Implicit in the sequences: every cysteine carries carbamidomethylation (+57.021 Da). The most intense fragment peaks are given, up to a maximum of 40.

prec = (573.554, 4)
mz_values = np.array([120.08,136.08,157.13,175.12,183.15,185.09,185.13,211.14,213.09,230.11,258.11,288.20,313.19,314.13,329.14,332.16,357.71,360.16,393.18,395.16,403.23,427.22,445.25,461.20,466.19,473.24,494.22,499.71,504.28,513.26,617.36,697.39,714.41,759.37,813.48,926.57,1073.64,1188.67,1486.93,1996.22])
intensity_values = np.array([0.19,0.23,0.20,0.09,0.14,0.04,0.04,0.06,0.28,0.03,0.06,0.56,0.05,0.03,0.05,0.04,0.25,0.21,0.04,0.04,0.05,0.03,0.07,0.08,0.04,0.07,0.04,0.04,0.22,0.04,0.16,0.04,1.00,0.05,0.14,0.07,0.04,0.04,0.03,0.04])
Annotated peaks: {"y1 +R": 175.12, "y2 +L": 288.20, "y3 +D": 403.23, "y4 +T": 504.28, "y5 +L": 617.36, "y6 +P": 714.41, "y6²⁺": 357.71, "y7 +V": 813.48, "y8 +I": 926.57, "y9 +F": 1073.64, "y10 +D": 1188.67, "b2 +AL": 185.13, "b3 +Q": 313.19, "b5 +EA": 513.26, "y6-NH3": 697.39, "b7-H2O": 759.37, "a2": 157.13, "internal PL-CO": 183.15, "internal PD-CO": 185.09, "internal PL": 211.14, "internal PD": 213.09, "internal QT": 230.11, "internal QE": 258.11, "internal TPD": 314.13, "internal QEA": 329.14, "internal PDF": 360.16, "internal TYQ": 393.18, "internal PLTD": 427.22, "internal TPDF": 461.20, "internal PDFI": 473.24, "internal TYQT": 494.22, "F immonium": 120.08, "Y immonium": 136.08}
Shortlist:
  ALQEATYQTPDFIVPLTDLR, 99%
Molecular formula: C104H163N25O33; Calculated monoisotopic mass: 2290.1845 Da; Explained intensity: 94%; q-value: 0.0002; Stretches of unproven order: A1-L2, E4-A5, T6-P10

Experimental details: For digestion, trypsin was used. Instrument = Q Exactive.